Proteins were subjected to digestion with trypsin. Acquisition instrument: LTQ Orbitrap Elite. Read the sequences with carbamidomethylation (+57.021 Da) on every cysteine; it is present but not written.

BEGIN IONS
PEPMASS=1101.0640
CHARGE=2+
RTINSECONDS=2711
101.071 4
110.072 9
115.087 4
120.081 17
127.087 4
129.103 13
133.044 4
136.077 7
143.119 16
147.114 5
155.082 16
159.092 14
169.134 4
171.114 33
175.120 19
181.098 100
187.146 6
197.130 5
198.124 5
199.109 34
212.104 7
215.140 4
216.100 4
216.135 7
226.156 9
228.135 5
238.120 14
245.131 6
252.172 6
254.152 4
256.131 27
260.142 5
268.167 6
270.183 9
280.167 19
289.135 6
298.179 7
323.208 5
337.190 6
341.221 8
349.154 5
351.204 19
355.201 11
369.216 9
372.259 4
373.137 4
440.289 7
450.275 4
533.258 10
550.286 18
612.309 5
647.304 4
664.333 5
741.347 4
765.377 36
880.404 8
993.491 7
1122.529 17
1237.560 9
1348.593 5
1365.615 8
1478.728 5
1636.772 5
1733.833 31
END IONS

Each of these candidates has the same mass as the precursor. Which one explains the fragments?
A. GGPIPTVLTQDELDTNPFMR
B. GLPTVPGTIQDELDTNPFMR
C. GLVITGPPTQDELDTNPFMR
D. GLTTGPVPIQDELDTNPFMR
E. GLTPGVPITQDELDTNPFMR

Option: B; peptide: GLPTVPGTIQDELDTNPFMR. Looking at matched b and y ions, we get 10 for A, 14 for B, 11 for C, 10 for D and 11 for E.

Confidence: secure
Peak assignments: 101.071 [immonium Q], 120.081 [immonium F], 127.087 [int PG-CO], 143.119 [a2], 155.082 [int PG], 169.134 [int VP-CO], 171.114 [b2], 175.120 [y1], 181.098 [int PT-H2O], 187.146 [int TI-CO], 197.130 [int VP], 199.109 [int PT], 212.104 [int NP], 215.140 [int TI], 216.100 [int TN], 238.120 [int PGT-H2O], 245.131 [int PF], 254.152 [int VPG], 256.131 [int PGT], 268.167 [b3], 280.167 [int PTV-H2O], 289.135 [y2-NH3], 298.179 [int PTV], 341.221 [a4], 351.204 [b4-H2O], 355.201 [int TVPG], 369.216 [b4], 373.137 [int QDE], 450.275 [b5-H2O], 533.258 [y4-NH3], 550.286 [y4], 647.304 [y5-NH3], 664.333 [y5], 765.377 [y6], 880.404 [y7], 993.491 [y8], 1122.529 [y9], 1237.560 [y10], 1348.593 [y11-NH3], 1365.615 [y11], 1636.772 [y14], 1733.833 [y15]